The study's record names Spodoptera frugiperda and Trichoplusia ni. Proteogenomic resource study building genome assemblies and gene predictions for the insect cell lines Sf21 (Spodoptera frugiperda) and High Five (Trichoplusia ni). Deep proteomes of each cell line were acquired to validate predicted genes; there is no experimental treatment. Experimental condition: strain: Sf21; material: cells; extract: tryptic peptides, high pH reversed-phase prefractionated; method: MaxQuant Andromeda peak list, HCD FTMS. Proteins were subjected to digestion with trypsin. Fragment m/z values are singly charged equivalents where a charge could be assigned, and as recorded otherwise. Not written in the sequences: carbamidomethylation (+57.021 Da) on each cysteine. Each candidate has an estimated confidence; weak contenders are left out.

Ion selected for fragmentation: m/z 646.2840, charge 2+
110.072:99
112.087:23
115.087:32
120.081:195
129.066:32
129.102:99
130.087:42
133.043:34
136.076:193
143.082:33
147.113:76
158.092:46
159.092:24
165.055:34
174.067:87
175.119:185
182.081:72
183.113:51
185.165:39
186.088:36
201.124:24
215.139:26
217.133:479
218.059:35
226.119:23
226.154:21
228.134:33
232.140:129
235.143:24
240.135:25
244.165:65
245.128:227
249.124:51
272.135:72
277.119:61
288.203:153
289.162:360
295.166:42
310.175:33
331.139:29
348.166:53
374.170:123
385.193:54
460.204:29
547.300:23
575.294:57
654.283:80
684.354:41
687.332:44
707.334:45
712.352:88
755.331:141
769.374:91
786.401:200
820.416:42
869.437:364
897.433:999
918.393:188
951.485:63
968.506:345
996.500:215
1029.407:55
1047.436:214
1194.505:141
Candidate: PFEYTSYDNR, probability 0.99
Elemental formula: C58H78N14O20 | Error: +1.4 ppm | Cleavages seen: 7 of 9 | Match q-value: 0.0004 | Observed mass: 1290.553 Da | Residues the ladder does not order: S6-D8
Fragment annotation: {"immonium R-NH3": 112.087, "immonium F": 120.081, "immonium Y": 136.076, "y1-NH3+": 158.092, "y1+": 175.119, "a2+": 217.133, "b2+": 245.128, "y2-NH3+": 272.135, "y2+": 289.162, "b3+": 374.170, "y5+": 654.283, "y6+": 755.331, "y7+": 918.393, "y8+": 1047.436, "y9+": 1194.505}